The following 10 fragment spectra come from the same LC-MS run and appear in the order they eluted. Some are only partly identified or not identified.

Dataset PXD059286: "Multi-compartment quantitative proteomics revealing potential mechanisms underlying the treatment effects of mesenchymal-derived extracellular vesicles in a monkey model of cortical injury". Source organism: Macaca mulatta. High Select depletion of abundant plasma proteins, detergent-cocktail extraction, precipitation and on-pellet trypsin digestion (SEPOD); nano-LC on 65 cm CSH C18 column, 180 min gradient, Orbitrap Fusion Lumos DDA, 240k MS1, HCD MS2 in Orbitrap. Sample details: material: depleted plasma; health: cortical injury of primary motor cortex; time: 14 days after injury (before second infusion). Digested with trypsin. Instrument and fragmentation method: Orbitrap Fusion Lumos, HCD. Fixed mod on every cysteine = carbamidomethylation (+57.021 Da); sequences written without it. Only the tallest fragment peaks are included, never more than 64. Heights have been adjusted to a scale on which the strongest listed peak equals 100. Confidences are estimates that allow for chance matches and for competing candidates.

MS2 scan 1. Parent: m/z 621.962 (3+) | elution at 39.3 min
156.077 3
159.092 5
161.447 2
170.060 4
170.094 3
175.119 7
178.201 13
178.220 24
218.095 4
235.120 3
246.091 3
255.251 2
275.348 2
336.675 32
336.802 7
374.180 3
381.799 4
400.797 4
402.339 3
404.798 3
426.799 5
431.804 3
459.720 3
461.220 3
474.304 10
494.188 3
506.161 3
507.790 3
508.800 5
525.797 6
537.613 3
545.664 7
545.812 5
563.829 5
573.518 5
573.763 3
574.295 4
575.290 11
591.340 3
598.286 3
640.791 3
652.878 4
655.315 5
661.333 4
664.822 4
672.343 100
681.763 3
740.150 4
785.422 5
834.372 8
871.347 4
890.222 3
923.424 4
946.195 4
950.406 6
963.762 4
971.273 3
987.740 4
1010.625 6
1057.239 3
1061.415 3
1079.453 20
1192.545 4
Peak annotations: y1 +R = 175.12, y5 = 575.29, y6 +P = 672.34, y6^2 = 336.68, y7 +I = 785.42, b2 +NM = 246.09, b3 +K = 374.18, b4 +S = 461.22, b5 +I = 574.30, b6 +S = 661.33, b8 +CE = 950.41, b9 +E = 1079.45, b10 +I = 1192.55, y6-NH3 = 655.32, a2 = 218.10
Interpretation: NMKSISCEEIPGQQSR
Chance of being right: 99%

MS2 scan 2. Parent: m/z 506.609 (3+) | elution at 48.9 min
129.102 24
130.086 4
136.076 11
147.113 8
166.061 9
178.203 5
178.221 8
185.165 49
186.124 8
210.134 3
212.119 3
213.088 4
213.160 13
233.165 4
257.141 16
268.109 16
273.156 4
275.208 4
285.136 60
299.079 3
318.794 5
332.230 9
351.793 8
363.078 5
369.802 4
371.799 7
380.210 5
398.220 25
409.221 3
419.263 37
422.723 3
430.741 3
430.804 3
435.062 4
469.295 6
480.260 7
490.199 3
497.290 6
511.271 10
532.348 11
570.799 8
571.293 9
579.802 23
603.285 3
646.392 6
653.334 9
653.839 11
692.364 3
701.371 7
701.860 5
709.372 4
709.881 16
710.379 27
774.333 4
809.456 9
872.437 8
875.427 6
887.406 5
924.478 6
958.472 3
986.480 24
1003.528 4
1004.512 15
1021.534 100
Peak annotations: y1 +K = 147.11, y2 +K = 275.21, y3 +G = 332.23, y4 +S = 419.26, y4^2 = 210.13, y5 +I = 532.35, y6 +N = 646.39, y7 +Y = 809.46, y8 +D = 924.48, y9 +P = 1021.53, y9^2 = 511.27, y10^2 +H = 579.80, y11^2 +F = 653.33, y12^2 +L = 709.88, b2 +VL = 213.16, b4 +FH = 497.29, b6 +PD = 709.37, b7 +Y = 872.44, b8 +N = 986.48, y1-H2O = 129.10, y1-NH3 = 130.09, y9-H2O = 1003.53, y9-NH3 = 1004.51, y10-H2O^2 = 570.80, y10-NH3^2 = 571.29, y12-NH3^2 = 701.37, a2 = 185.17, a4 = 469.30, int GK = 186.12, int PD = 213.09, int FH-CO = 257.14, int SGK = 273.16, int FH = 285.14, int LFH = 398.22, imm. Y = 136.08, y11^2 M+1 = 653.84, y12^2 M+1 = 710.38
Interpretation: VLFHPDYNISGKK
Chance of being right: 99%

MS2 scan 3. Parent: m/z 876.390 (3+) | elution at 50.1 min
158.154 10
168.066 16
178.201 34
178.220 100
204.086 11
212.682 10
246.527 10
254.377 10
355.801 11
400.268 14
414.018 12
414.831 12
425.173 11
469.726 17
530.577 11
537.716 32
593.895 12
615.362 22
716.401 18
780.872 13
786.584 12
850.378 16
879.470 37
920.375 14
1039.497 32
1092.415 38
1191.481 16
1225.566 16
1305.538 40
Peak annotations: y3 +PRK = 400.27, y5 +TN = 615.36, y6 +T = 716.40, y7 +Y = 879.47, y8 +C = 1039.50, y9 +W = 1225.57, b7 = 920.38, b9 +GD = 1092.42, b10 +V = 1191.48, b12 +GG = 1305.54, b9-H2O^2 = 537.72
Interpretation: NYCRNPDGDVGGPWCYTTNPRK
Chance of being right: 90%

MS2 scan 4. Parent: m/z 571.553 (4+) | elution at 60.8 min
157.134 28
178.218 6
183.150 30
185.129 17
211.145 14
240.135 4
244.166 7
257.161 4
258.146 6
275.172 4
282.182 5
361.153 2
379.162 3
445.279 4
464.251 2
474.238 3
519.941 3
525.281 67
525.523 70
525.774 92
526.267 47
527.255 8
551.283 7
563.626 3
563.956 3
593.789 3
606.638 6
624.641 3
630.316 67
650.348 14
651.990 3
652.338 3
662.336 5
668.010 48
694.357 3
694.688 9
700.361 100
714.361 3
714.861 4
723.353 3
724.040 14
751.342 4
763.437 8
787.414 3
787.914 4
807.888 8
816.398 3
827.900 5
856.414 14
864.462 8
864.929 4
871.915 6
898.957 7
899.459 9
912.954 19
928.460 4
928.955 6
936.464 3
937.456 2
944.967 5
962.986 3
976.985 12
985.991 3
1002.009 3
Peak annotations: y2 +QK = 275.17, y4 +GL = 445.28, y14^2 = 787.41, y14^3 = 525.28, y15^3 +D = 563.63, y16^3 +E = 606.64, y17^2 +A = 944.97, y17^3 = 630.32, y18^3 +L = 668.01, y19^3 +P = 700.36, y19^4 = 525.52, y20^3 +A = 724.04, b2 +LA = 185.13, b3 +P = 282.18, y2-H2O = 257.16, y2-NH3 = 258.15, y17-NH3^2 = 936.46, a2 = 157.13, int PL-CO = 183.15, int PL = 211.15, y19^4 M+1 = 525.77, y15^3 M+1 = 563.96, y14^2 M+1 = 787.91
Interpretation: LAPLAEDMRGNLRGNTEGLQK
Chance of being right: 90%

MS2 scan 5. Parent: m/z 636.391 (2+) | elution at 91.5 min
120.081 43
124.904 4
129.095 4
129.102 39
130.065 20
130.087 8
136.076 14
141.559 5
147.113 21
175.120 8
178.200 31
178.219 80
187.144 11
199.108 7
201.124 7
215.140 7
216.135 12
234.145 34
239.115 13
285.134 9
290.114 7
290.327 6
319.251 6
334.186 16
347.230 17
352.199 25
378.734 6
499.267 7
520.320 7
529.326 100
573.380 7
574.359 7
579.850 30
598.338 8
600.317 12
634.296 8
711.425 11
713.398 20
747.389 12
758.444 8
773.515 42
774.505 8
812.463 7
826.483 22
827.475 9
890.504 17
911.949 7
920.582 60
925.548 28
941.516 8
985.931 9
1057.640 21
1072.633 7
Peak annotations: y1 +K = 147.11, y2 +S = 234.15, y3 +L = 347.23, y7 = 773.52, y8 +F = 920.58, y9 +H = 1057.64, y9^2 = 529.33, y10^2 +T = 579.85, b2 +IT = 215.14, b3 +H = 352.20, b4 +F = 499.27, b5 +T = 600.32, b6 +I = 713.40, b7 +L = 826.48, b8 +V = 925.55, y1-H2O = 129.10, y1-NH3 = 130.09, y2-H2O = 216.14, y9-H2O^2 = 520.32, b3-H2O = 334.19, a2 = 187.14, int LS = 201.12, int TH = 239.12, int HF = 285.13, imm. F = 120.08
Interpretation: ITHFTILVLSK
Chance of being right: 99%

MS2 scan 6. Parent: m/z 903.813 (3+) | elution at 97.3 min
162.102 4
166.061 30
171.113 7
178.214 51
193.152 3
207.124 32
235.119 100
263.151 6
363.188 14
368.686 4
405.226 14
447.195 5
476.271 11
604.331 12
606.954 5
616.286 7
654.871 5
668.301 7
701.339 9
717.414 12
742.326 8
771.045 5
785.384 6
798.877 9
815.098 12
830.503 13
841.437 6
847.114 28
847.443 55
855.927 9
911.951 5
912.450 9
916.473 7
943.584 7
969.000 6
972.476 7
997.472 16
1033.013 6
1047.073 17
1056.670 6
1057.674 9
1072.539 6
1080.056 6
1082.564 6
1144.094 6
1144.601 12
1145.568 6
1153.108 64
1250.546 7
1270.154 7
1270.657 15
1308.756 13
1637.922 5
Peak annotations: y3 +SEK = 363.19, y4 +L = 476.27, y5 +Q = 604.33, y6 +L = 717.41, y7 +L = 830.50, y8 +L = 943.58, y9 +L = 1056.67, y11 +HD = 1308.76, y11^2 = 654.87, y14 +TID = 1637.92, y18^2 = 1047.07, y20^2 +PD = 1153.11, y22^2 +PH = 1270.15, y22^3 = 847.11, b2 +AV = 171.11, b4 +PH = 405.23, b13^2 = 701.34, y20-H2O^2 = 1144.09, y20-NH3^2 = 1144.60, int PDSRPD = 668.30, y22^3 M+1 = 847.44, y22^2 M+1 = 1270.66
Interpretation: AVPHPDSRPDTIDHDLLLLQLSEK
Chance of being right: 99%

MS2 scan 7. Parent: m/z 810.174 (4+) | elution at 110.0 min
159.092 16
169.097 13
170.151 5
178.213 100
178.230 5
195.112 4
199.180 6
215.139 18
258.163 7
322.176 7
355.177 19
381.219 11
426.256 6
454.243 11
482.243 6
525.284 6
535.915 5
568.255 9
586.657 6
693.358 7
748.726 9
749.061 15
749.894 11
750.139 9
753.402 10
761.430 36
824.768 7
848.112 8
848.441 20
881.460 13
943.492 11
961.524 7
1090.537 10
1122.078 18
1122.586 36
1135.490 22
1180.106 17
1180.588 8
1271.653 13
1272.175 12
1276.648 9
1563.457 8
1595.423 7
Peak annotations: y6 = 761.43, y6^2 = 381.22, y8 +AE = 961.52, y9 +E = 1090.54, y10 +W = 1276.65, y14^2 = 881.46, y19^2 = 1122.08, y22^2 +ALD = 1271.65, y22^3 = 848.11, y8-H2O = 943.49, b3-H2O = 322.18, a2 = 215.14, int PAW = 355.18, int PAWV = 454.24, int PAWVA = 525.28, imm. W = 159.09, y22^3 M+1 = 848.44, y19^2 M+1 = 1122.59
Interpretation: EIPAWVALDPAAQNTKQKWEAEPVYVQR
Chance of being right: 90%

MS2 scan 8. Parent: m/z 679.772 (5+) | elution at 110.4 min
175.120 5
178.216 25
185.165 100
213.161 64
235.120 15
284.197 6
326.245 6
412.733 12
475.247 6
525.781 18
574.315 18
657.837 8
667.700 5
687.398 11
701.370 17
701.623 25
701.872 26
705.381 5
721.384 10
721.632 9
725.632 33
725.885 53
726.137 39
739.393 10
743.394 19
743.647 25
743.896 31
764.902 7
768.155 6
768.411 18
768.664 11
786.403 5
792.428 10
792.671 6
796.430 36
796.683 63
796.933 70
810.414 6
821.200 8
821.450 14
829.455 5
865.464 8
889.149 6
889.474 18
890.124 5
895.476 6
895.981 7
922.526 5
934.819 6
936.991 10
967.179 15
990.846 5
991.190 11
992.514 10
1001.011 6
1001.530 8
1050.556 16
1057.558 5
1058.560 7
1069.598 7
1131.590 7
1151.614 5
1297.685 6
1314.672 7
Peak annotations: y1 +R = 175.12, y3 +HY = 475.25, y4 +V = 574.32, y5 +L = 687.40, y6^2 +H = 412.73, y8 +PE = 1050.56, y8^2 = 525.78, y9 +T = 1151.61, y10 +Y = 1314.67, y10^2 = 657.84, y12^2 +TI = 764.90, y15^2 +TDK = 936.99, y16^2 +Q = 1001.01, y17^2 +I = 1057.56, y17^3 = 705.38, y21^2 = 1297.69, y21^3 = 865.46, y22^3 +A = 889.15, y23^3 +H = 934.82, y24^3 +P = 967.18, y25^3 +A = 990.85, b2 +IV = 213.16, b3 +L = 326.25, y16-NH3^2 = 992.51, a2 = 185.17, int LVA = 284.20
Interpretation: IVLVAPHAGYIFIQTDKTIYTPEHLVHYR
Chance of being right: 99%

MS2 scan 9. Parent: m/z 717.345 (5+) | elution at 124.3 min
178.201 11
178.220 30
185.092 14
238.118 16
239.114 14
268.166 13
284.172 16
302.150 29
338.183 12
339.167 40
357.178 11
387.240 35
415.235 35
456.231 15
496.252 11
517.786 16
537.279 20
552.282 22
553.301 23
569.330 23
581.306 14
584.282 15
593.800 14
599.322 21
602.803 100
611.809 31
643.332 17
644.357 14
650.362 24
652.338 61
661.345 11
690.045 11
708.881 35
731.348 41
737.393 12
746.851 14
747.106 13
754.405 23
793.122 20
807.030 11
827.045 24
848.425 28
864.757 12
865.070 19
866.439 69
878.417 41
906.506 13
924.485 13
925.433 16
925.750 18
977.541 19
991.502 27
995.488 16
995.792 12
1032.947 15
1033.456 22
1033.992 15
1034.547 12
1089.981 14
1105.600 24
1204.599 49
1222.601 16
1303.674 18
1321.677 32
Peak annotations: y2 +HK = 284.17, y5 +QGD = 584.28, y6 +F = 731.35, y7 +F = 878.42, y8 +L = 991.50, y8^2 = 496.25, y10^2 +GI = 581.31, y24^3 = 925.43, b3 +FPG = 302.15, b4 +I = 415.24, b6 +PS = 599.32, b9 +PLD = 924.49, b23^3 = 827.05, y6-H2O^2 = 357.18, a4 = 387.24, int PGI = 268.17
Interpretation: FPGIPSPLDAAVECHRGECQAEGILFFQGDHK
Chance of being right: 90%

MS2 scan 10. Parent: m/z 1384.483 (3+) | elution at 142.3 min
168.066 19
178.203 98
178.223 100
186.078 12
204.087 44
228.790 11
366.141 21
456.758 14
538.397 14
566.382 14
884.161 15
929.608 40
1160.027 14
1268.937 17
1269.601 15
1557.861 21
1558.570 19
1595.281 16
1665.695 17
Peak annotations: no assignments
Interpretation: none found